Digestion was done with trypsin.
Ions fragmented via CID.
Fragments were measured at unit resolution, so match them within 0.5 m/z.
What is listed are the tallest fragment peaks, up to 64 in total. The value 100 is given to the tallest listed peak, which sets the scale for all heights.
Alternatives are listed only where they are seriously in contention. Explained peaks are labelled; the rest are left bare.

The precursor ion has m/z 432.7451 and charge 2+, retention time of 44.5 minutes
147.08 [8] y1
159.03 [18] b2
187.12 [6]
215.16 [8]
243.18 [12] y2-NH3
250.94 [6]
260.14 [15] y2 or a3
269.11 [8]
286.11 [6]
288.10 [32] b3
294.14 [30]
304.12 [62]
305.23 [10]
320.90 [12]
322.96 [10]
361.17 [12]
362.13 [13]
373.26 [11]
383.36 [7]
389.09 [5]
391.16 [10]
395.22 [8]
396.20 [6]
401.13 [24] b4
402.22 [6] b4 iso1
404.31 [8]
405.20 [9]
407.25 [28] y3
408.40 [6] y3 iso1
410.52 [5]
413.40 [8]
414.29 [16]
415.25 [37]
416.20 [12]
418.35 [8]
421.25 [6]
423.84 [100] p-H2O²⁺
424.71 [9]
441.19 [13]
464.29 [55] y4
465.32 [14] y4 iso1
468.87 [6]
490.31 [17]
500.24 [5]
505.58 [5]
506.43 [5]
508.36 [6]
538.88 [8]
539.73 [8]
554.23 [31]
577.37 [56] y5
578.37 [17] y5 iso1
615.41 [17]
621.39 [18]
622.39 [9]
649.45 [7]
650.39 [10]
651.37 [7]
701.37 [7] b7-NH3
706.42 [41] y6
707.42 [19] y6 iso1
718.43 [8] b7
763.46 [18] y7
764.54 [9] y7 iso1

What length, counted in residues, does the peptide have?
Its length is 8 residues.

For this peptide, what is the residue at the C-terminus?
Lysine, written K.

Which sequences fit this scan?
TGEIGFLK, 99%

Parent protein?
Alanyl-tRNA synthetase (SAMN02745229_02430, A0A1M5ZLS9, Butyrivibrio fibrisolvens), residues 217 to 224.

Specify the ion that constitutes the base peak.
The peak at m/z 423.84 is the ion p-H2O²⁺, which here means the whole peptide after loss of water.

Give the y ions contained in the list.
y1, y3, y4, y5, y6 and y7.

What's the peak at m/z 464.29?
The identity of the m/z 464.29 peak is y4: the last 4 residues (GFLK), charge 1+.